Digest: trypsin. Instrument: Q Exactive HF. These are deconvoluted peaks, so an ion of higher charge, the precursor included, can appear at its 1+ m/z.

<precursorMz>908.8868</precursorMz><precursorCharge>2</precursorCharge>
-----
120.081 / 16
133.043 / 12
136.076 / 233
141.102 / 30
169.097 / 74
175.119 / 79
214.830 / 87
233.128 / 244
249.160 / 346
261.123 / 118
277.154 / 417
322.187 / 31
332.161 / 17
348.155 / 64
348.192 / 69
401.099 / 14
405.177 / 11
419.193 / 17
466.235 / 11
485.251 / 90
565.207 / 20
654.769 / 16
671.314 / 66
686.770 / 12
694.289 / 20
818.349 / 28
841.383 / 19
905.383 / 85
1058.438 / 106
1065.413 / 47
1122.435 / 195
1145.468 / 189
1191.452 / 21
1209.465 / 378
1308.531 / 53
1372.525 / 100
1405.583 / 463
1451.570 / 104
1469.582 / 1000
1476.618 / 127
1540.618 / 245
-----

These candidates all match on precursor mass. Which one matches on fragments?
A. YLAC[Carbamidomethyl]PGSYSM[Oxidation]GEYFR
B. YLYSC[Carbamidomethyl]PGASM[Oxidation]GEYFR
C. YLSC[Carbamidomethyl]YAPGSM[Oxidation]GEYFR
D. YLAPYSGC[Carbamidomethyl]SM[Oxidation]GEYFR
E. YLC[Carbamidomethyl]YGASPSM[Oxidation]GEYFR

YLAPYSGC[Carbamidomethyl]SM[Oxidation]GEYFR (D). Match counts for b and y ions: 10 for A, 8 for B, 8 for C, 15 for D and 8 for E.

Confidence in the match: confident
Annotated peaks:
120.081 → immonium F
133.043 → immonium C(cam)
136.076 → immonium Y
141.102 → int AP-CO
169.097 → int AP
175.119 → y(1)
233.128 → int PY-CO
249.160 → a(2)
261.123 → int PY
277.154 → b(2)
322.187 → y(2)
332.161 → int APY
348.155 → int PYS
348.192 → b(3)
405.177 → int PYSG
419.193 → int APYS
485.251 → y(3)
565.207 → int PYSGC[Carbamidomethyl]
654.769 → y(11)-CH4SO 2+
671.314 → y(5)
686.770 → y(11) 2+
818.349 → y(6)
841.383 → y(7)-CH4SO
905.383 → y(7)
1058.438 → y(9)-CH4SO
1065.413 → y(8)
1122.435 → y(9)
1145.468 → y(10)-CH4SO
1191.452 → y(10)-H2O
1209.465 → y(10)
1308.531 → y(11)-CH4SO
1372.525 → y(11)
1405.583 → y(12)-CH4SO
1451.570 → y(12)-H2O
1469.582 → y(12)
1476.618 → y(13)-CH4SO
1540.618 → y(13)